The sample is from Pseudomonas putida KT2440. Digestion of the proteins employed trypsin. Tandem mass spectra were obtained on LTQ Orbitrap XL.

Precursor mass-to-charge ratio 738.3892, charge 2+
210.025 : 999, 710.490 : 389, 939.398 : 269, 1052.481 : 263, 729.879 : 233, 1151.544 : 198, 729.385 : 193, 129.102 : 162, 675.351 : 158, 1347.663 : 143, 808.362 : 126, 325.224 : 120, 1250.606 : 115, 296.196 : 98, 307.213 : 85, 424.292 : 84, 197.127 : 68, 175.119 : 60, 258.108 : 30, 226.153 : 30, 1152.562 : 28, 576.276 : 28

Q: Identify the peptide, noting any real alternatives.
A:
#1 KPVVLMTMGSQER (very high, 99%)

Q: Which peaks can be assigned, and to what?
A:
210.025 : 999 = ?, 710.490 : 389 = ?, 939.398 : 269 = y8, 1052.481 : 263 = y9, 729.879 : 233 = parent-17^2+, 1151.544 : 198 = y10, 729.385 : 193 = parent-18^2+, 129.102 : 162 = ?, 675.351 : 158 = ?, 1347.663 : 143 = y12, 808.362 : 126 = y7, 325.224 : 120 = b3, 1250.606 : 115 = y11, 296.196 : 98 = PVV internal, 307.213 : 85 = b3-18, 424.292 : 84 = b4, 197.127 : 68 = PV internal, 175.119 : 60 = y1, 258.108 : 30 = QE internal, 226.153 : 30 = b2, 1152.562 : 28 = ?, 576.276 : 28 = y5

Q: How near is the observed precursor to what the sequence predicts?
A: The error is +0.2 ppm, given a calculated m/z of 738.3891.

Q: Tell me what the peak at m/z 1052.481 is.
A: What appears at m/z 1052.481 is y9, namely the last 9 residues (LMTMGSQER), charge 1+.

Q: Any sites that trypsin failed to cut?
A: Missed cleavages: none.